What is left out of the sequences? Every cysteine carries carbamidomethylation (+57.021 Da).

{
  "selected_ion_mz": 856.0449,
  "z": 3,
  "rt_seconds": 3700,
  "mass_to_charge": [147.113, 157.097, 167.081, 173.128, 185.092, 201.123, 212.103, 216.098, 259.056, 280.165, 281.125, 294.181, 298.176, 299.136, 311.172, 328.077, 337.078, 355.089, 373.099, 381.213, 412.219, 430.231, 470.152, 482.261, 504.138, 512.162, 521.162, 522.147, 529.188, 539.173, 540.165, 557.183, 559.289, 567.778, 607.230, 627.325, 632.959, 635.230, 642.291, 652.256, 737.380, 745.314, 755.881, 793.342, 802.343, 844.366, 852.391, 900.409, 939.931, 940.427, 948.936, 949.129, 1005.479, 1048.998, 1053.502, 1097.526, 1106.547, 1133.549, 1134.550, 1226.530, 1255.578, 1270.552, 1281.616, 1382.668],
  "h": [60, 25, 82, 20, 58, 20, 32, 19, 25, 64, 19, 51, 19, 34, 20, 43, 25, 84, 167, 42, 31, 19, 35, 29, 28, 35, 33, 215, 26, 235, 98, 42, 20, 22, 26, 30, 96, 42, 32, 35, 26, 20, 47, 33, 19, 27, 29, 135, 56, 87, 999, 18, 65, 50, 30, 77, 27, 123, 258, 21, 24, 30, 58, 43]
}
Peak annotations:
y1	147.113
y2	294.181
y3	381.213
y4	482.261
y5	642.291
y7	844.366
y11	1270.552
y15^2+	900.409
y16^2+	948.936
y17^2+	1005.479
y18^2+	1048.998
y19^2+	1097.526
b2	259.056
b3	373.099
b4	470.152
b5	557.183
y16-H2O^2+	939.931
y16-NH3^2+	940.427
b3-H2O	355.089
b5-H2O	539.173
b6-H2O	652.256
a5	529.188
internal-PS-CO	157.097
internal-PS-H2O	167.081
internal-SL-CO	173.128
internal-PS	185.092
internal-SL	201.123
internal-NP	212.103
internal-PSL-H2O	280.165
internal-NPS-H2O	281.125
internal-PSL	298.176
internal-NPS	299.136
internal-NPSL	412.219
internal-PPFER	627.325
Candidates:
1. [Formyl]-DDNPSLPPFERPEAEAMCTSFK (confidence 0.85)
Modified residues: formylation on the N-terminus
Chemical formula: C110H164N28O39S2
Error: -0.9 ppm
Intensity explained: 65%
Cleavages seen: 13 of 21
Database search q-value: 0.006
Source protein: Albumin (Alb, P07724)
Residues: 131-152
Taxon: Mus musculus
Measured neutral mass: 2565.113 Da

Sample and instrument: Species of origin: Mus musculus. The sample: genotype: wild type; material: platelet releasate; treatment: thrombin 0.5 U/ml; time: 5 min; sex: male. Proteins were digested with trypsin. The mass spectrometer used was Q Exactive HF, with HCD as the fragmentation method.